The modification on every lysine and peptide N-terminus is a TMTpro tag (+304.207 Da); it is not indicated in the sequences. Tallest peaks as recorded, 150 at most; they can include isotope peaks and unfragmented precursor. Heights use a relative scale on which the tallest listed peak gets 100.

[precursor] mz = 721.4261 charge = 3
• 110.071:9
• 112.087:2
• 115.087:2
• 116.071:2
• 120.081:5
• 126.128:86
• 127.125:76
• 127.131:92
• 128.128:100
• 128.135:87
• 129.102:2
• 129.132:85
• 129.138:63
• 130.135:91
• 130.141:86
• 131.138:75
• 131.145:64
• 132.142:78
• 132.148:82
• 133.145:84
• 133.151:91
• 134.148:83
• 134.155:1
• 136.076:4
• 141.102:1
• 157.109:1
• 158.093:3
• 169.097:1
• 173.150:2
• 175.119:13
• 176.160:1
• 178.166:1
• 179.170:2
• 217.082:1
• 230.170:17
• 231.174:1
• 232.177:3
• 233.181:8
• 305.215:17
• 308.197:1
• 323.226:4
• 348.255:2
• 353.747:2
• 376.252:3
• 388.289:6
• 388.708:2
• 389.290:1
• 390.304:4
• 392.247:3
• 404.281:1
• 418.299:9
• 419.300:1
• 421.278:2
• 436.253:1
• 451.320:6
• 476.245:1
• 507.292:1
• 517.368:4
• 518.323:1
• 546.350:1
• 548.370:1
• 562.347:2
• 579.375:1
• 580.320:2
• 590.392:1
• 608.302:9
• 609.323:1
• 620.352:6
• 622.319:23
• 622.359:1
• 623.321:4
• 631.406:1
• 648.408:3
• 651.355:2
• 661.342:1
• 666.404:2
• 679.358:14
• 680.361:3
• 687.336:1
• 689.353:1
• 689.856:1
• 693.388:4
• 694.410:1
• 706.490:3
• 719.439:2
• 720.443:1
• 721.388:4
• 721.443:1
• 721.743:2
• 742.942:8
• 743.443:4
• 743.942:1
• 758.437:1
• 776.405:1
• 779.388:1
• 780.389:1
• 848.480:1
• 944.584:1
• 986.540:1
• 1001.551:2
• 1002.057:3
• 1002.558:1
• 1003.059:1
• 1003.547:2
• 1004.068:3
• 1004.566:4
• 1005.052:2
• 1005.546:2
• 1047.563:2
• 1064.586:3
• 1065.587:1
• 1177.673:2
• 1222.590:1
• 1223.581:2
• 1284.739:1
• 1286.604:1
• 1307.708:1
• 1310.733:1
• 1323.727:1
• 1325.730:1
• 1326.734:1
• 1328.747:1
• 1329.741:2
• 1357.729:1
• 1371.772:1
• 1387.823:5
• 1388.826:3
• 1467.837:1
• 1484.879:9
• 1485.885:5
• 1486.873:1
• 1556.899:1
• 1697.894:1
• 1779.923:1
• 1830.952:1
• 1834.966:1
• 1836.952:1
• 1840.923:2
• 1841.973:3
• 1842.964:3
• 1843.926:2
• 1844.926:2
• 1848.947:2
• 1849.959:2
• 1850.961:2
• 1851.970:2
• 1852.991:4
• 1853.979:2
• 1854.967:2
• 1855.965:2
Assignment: LVMAESEKSQK - fairly high, 90%
Elemental formula: C76[13C]21H167N17[15N]6O28S
Monoisotopic mass: 2161.2598 Da
Error: -1.6 ppm
Cleavages seen: 8 of 10
Source protein: Nuclear mitotic apparatus protein 1 (NUMA1, Q14980)
Neutral mass: 2161.256 Da
Peak annotations: 126.13 (reporter ion), 127.13 (reporter ion), 127.13 (reporter ion), 128.13 (reporter ion), 128.14 (reporter ion), 129.13 (reporter ion), 129.14 (reporter ion), 130.14 (reporter ion), 130.14 (reporter ion), 131.14 (reporter ion), 131.15 (reporter ion), 132.14 (reporter ion), 132.15 (reporter ion), 133.15 (reporter ion), 133.15 (reporter ion), 134.15 (reporter ion), 134.16 (reporter ion), 305.22 (tag ion), 390.30 (a1), 418.30 (b1), 419.30 (b1 isotope), 451.32 (y1), 517.37 (b2), 562.35 (y2-NH3), 579.38 (y2), 648.41 (b3), 666.40 (y3), 719.44 (b4), 720.44 (b4 isotope), 848.48 (b5)

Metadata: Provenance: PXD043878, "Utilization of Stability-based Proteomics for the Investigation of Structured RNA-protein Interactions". The material is from Homo sapiens. Experimental condition: strain: LNCaP; material: nuclear lysate. Digestion enzyme: trypsin. The fragmentation method was HCD, and the measurements were made on Orbitrap Exploris 480.